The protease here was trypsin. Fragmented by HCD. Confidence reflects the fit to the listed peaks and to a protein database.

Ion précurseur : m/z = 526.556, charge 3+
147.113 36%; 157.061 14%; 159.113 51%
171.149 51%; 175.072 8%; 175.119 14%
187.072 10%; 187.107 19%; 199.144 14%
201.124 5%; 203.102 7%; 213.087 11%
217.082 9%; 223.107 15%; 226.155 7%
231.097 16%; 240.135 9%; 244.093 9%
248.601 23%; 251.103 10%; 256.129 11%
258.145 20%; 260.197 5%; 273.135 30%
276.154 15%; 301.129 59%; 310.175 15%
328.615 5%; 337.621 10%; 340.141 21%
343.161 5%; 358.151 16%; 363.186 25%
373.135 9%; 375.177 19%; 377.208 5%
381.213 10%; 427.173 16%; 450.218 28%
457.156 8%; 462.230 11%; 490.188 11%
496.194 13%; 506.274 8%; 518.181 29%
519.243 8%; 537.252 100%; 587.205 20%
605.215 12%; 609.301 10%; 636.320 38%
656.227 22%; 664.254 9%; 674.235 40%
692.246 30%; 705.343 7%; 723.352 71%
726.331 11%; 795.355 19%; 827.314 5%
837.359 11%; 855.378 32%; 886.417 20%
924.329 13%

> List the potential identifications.
1. HYGC(+57.02)SSYSVSSSEK, probability 99%

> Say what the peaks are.
mz,ion
147.113,y1
276.154,y2
363.186,y3
450.218,y4
537.252,y5
636.320,y6
723.352,y7
886.417,y8
301.129,b2
358.151,b3
518.181,b4
605.215,b5
692.246,b6
258.145,y2-H2O
519.243,y5-H2O
705.343,y7-H2O
340.141,b3-H2O
587.205,b5-H2O
674.235,b6-H2O
337.621,b6-H2O++
924.329,b8-H2O
273.135,a2
490.188,a4
664.254,a6
157.061,internal-SS-H2O
159.113,internal-SV-CO
175.072,internal-SS
187.107,internal-SV
217.082,internal-SE
223.107,internal-SY-CO
251.103,internal-SY